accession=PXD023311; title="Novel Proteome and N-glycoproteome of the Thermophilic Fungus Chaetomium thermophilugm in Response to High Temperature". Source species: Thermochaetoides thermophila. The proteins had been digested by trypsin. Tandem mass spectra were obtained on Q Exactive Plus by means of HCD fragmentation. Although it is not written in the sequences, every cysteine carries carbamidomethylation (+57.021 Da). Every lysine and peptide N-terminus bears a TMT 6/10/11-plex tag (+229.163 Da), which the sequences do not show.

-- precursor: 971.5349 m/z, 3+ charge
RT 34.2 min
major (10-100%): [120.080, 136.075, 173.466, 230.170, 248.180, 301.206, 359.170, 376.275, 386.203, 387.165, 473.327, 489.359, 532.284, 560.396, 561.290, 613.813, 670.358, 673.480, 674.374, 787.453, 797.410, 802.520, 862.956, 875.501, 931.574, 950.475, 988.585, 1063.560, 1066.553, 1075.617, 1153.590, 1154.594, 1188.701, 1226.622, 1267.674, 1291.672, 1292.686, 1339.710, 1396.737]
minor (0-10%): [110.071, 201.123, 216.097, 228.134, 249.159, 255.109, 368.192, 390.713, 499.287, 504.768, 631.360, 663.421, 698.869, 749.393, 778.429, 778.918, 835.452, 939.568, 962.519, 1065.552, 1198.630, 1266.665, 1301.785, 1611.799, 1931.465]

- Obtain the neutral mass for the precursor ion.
  2911.583 Da. Working: subtract the proton mass 1.00728 from the m/z, then multiply by 3.

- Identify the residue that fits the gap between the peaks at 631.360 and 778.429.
  Gap 147.069: phenylalanine (F), residue mass 147.068.

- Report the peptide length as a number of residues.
  Residues: 24.

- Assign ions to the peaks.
  376.275  y1 +K
489.359  y2 +I
560.396  y3 +A
673.480  y4 +I
802.520  y5 +E
988.585  y7 +GE
1075.617  y8 +S
1188.701  y9 +I
1301.785  y10 +I
787.453  y13²⁺ +GTN
631.360  b5
778.429  b6 +F
835.452  b7 +G
950.475  b8 +D
1063.560  b9 +I
1226.622  b10 +Y
1339.710  b11 +L
1396.737  b12 +G
1198.630  a10
201.123  internal IS
216.097  internal TN
228.134  internal NI
386.203  internal LGTN
120.080  imm(F)
136.075  imm(Y)
230.170  tag ion

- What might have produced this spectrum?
  IGSGSFGDIYLGTNIISGEEIAIK [very high]

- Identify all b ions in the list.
  b5, b6, b7, b8, b9, b10, b11 and b12.

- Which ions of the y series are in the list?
  y1, y2, y3, y4, y5, y7, y8, y9, y10 and y13.